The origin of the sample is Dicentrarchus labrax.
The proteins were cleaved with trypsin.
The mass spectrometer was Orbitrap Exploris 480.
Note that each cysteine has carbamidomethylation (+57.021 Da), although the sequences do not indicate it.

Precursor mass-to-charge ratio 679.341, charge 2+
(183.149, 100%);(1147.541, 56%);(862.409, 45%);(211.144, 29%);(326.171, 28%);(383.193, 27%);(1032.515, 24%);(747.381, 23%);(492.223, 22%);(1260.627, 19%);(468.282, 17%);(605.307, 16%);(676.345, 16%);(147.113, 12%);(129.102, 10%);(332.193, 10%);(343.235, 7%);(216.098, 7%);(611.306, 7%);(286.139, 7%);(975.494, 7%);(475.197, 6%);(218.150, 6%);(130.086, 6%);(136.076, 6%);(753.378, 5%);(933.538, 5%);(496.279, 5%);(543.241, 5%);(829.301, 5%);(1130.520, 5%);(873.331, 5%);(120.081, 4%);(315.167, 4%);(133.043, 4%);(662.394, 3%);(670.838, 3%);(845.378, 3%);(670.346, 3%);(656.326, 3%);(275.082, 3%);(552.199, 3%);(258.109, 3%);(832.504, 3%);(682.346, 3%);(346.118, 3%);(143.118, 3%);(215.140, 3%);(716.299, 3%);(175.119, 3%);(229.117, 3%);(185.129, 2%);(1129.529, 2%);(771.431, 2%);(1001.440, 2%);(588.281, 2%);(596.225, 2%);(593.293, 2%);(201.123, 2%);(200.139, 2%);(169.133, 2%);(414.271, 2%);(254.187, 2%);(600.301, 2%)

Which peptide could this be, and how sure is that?
PLDGIDAALCNAK
Match probability: 0.99

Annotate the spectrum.
y(1) 147.113
y(2) 218.150
y(3) 332.193
y(4) 492.223
y(5) 605.307
y(6) 676.345
y(7) 747.381
y(8) 862.409
y(9) 975.494
y(10) 1032.515
y(11) 1147.541
y(12) 1260.627
b(2) 211.144
b(3) 326.171
b(4) 383.193
b(5) 496.279
b(6) 611.306
b(7) 682.346
b(8) 753.378
y(1)-H2O 129.102
y(1)-NH3 130.086
y(2)-H2O 200.139
y(2)-NH3 201.123
y(3)-NH3 315.167
y(4)-NH3 475.197
y(5)-NH3 588.281
y(8)-NH3 845.378
y(11)-H2O 1129.529
y(11)-NH3 1130.520
b(6)-H2O 593.293
a(2) 183.149
a(5) 468.282
internal AL 185.129
internal LD 229.117
internal DAA 258.109
internal CN 275.082
internal LDG 286.139
internal CNA 346.118
immonium C(cam) 133.043

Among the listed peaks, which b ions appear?
b2, b3, b4, b5, b6, b7 and b8.

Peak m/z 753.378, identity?
m/z 753.378 represents b(8), namely the first 8 residues (PLDGIDAA), charge 1+.